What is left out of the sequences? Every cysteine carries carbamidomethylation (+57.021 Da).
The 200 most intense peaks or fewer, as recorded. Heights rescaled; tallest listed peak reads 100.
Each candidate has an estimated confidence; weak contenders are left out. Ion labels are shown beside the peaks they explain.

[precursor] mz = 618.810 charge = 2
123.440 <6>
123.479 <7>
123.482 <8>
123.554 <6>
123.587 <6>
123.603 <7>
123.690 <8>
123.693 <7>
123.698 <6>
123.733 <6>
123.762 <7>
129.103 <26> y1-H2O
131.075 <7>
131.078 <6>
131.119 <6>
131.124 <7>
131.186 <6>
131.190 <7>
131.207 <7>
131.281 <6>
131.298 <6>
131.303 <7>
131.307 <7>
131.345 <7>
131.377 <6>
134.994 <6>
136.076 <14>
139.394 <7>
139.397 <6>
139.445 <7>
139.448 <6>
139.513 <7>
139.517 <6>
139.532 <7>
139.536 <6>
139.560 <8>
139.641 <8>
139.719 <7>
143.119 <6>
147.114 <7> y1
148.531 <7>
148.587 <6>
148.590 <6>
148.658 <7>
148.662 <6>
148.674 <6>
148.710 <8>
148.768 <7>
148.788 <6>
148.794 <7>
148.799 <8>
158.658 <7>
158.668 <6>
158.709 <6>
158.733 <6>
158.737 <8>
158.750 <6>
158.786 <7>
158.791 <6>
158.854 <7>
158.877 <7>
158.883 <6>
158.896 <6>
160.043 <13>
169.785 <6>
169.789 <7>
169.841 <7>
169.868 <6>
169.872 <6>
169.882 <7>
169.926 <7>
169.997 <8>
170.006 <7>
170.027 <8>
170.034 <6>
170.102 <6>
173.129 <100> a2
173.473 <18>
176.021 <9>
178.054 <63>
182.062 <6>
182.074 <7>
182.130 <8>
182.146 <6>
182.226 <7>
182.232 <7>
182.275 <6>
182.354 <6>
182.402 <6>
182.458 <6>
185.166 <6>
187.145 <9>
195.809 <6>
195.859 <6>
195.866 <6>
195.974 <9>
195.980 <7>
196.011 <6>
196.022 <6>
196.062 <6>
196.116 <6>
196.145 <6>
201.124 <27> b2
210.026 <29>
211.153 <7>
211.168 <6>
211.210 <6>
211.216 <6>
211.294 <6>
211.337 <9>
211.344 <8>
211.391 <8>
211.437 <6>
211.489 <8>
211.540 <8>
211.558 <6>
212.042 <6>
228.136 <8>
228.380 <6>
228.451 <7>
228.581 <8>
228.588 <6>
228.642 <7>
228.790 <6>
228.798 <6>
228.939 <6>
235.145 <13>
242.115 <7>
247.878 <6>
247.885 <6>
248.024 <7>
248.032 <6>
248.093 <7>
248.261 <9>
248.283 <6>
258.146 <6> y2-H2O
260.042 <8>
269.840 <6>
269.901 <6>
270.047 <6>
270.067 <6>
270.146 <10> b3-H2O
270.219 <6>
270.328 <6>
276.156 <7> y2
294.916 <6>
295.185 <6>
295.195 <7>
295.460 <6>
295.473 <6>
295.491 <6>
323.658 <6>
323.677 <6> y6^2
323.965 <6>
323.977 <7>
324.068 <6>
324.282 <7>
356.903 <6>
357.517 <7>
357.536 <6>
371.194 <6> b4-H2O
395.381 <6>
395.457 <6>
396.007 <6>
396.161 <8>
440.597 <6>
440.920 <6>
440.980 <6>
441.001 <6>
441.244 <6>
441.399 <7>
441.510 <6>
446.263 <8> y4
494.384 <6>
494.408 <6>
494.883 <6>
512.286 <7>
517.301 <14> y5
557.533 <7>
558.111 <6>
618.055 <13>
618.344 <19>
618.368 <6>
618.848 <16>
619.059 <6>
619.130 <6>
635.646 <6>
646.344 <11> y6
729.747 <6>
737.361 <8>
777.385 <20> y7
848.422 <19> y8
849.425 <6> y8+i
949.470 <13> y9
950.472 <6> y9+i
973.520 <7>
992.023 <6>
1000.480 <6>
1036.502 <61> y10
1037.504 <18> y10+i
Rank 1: SISTAMEAGIEK
Assignment confidence: 0.99
Other possibilities: none
PTMs: none; Formula: C51H89N13O20S; Calculated monoisotopic mass: 1235.6068 Da; Bonds covered: 9 of 11; Source protein: Dihydropteroate synthase (folP, A0A2C9CDC4); Residues: 206-217; Protein's organism: Kuenenia stuttgartiensis; Neutral mass: 1235.605 Da; Order not fixed by the main ion series: S1-I2, G9-I10

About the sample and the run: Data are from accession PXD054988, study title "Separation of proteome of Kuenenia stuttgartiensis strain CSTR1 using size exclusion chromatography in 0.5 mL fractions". The sample was sourced from Candidatus Kuenenia stuttgartensis. Experimental condition: run type: fraction series; strain: CSTR1; material: cell extract; extract: size exclusion fraction F18 (0.5 mL); fraction: F18. Digestion of the proteins employed trypsin. The peptide ions were fragmented by HCD; the mass spectrometer was Orbitrap Fusion.